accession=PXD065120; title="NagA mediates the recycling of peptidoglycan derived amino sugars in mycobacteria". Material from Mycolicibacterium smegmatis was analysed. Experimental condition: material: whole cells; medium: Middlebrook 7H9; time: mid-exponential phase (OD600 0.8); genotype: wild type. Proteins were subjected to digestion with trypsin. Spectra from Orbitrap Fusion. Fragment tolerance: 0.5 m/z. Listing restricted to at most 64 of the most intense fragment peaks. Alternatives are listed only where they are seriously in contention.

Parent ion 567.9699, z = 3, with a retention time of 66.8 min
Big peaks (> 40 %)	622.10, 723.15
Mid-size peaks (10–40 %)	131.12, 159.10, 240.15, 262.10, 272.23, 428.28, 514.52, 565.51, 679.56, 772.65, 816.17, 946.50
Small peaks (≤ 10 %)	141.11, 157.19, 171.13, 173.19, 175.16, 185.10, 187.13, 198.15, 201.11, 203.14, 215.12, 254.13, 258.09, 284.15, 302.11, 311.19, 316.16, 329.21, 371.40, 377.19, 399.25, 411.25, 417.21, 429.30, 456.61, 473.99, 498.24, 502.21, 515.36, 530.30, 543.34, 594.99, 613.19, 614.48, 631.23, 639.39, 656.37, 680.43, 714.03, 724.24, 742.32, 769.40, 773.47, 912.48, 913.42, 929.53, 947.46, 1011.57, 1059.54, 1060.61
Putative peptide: ASVSDITVC(+57.02)ILDRPR (prob. 99%)
Modified residues: carbamidomethylation on C9
Chemical formula: C71H124N22O24S
Backbone bonds with an ion: 12 of 14
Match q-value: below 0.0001
Protein match: Fructose-1,6-bisphosphatase (glpX, I7FJN7)
Protein's organism: Mycolicibacterium smegmatis
Fragment ions: 131.12 a2 | 141.11 b2-H2O | 159.10 b2 | 175.16 y1 | 240.15 b3-H2O | 258.09 b3 | 272.23 y2 | 411.25 y3-NH3 | 428.28 y3 | 429.30 y3+i | 543.34 y4 | 565.51 y9^2 | 613.19 y10-H2O^2 or y10-NH3^2 | 622.10 y10^2 | 639.39 y5-NH3 | 679.56 y11^2 | 723.15 y12^2 | 769.40 y6 | 772.65 y13^2 | 816.17 y14^2 | 912.48 y7-NH3 | 913.42 y7-NH3+i | 929.53 y7